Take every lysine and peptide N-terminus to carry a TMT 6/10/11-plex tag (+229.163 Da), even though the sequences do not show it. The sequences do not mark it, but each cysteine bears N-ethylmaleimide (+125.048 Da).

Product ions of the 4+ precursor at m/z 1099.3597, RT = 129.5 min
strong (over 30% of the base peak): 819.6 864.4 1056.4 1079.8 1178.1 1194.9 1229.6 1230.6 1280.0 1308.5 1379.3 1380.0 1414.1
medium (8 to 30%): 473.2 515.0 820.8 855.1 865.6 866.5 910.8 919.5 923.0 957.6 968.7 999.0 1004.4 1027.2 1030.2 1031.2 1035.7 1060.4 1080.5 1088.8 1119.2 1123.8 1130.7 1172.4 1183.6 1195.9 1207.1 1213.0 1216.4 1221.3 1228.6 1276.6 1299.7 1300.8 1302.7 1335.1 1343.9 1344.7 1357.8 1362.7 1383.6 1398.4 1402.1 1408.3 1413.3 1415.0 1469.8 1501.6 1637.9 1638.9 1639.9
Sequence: QDYIDYSDSGKNTLVTEAVQAPQLAAEAVNVIKR, 0.99
Elemental formula: C185[13C]12H320N47[15N]3O62; Monoisotopic mass: 4393.3738 Da; Precursor mass error: +8.2 ppm; Matched intensity: 49%; Backbone bonds with an ion: 15 of 33; Source protein: H/ACA ribonucleoprotein complex subunit DKC1 (Dkc1, Q9ESX5)
Peak assignments: 1230.6 = b18++ | 1229.6 = b8 | 819.6 = y13++ | 1308.5 = y32+++ | 1280.0 = b19++ | 1079.8 = b15++ | 1379.3 = b21++ | 864.4 = b5 | 1194.9 = b17++ | 1343.9 = b20++ | 1637.9 = y13 | 1027.2 = y25+++ or b6 | 1638.9 = y13 isotope | 1228.6 = y9 | 1119.2 = y19++ | 1004.4 = y17++ | 1030.2 = b14++ | 855.1 = y14++ | 968.7 = y16++ | 473.2 = b2 | 1299.7 = y10 | 923.0 = b12++ | 1300.8 = y10 isotope | 515.0 = y7++ | 957.6 = y6 | 1221.3 = b18-H2O++

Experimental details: The sample was sourced from Mus musculus. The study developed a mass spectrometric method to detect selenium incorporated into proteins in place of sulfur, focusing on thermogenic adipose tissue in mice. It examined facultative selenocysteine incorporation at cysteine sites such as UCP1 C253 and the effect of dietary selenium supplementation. The peptides result from digestion with trypsin. The measurements used LTQ Orbitrap Velos as the mass spectrometer and CID for fragmentation. Fragment tolerance: 0.5 m/z.